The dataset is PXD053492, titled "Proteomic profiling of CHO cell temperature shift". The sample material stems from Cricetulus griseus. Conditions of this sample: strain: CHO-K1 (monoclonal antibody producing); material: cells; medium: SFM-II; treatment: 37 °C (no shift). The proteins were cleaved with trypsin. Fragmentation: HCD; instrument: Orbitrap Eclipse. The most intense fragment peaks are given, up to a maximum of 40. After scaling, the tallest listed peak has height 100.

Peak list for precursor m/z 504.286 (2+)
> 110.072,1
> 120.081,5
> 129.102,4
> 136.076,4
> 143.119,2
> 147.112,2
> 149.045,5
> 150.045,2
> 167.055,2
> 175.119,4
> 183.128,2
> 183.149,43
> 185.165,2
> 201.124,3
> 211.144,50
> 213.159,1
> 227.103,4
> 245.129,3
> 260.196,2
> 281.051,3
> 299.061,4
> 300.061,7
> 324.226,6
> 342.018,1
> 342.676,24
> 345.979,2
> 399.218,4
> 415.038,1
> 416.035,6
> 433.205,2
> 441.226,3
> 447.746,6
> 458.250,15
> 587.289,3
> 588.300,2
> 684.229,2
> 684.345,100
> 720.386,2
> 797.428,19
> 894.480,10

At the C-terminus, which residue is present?
Arginine (R).

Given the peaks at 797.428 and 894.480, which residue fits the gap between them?
The separation is 97.052, consistent with proline (P) at residue mass 97.053.

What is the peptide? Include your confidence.
LPLPEPWR
P(correct): 99%

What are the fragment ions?
y1 175.119, a2 183.149, b2 211.144, int(PE) 227.103, b3 324.226, y5²⁺ 342.676, y6²⁺ 399.218, y3-NH3 441.226, y7²⁺ 447.746, y3 458.250, y4 587.289, y5 684.345, y6 797.428, y7 894.480